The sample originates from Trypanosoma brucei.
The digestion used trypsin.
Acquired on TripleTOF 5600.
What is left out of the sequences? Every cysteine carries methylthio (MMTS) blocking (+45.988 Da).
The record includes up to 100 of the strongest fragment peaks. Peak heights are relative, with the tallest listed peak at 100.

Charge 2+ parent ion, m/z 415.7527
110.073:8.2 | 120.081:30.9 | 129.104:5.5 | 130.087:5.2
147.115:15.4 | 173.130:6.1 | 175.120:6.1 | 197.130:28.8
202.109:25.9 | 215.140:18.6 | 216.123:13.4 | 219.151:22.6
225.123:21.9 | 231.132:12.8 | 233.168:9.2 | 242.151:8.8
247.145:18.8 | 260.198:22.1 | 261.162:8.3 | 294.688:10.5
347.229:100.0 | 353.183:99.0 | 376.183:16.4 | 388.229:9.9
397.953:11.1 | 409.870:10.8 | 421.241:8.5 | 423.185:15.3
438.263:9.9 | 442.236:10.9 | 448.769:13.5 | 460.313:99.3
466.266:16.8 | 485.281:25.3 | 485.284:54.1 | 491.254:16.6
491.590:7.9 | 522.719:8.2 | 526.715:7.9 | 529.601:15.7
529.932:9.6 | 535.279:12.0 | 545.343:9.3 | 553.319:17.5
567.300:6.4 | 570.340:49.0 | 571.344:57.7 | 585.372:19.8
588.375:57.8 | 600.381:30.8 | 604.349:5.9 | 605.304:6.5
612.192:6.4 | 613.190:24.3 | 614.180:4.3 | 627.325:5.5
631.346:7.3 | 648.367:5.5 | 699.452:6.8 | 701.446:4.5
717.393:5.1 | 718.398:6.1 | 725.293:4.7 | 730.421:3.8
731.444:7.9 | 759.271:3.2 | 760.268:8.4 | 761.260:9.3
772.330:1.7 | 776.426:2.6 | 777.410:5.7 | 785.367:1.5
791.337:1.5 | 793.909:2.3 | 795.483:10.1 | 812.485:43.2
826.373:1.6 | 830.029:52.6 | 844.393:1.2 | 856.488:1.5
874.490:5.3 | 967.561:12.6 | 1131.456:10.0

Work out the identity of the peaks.
147.115 = y1, 260.198 = y2, 347.229 = y3, 460.313 = y4, 588.375 = y5, 294.688 = y5^2+, 701.446 = y6, 129.104 = y1-18, 130.087 = y1-17, 571.344 = y5-17, 225.123 = b2-18, 353.183 = b3-18, 466.266 = b4-18, 215.140 = a2, 242.151 = internal LQ

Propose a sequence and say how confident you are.
ELQLSIK (confident, 99%)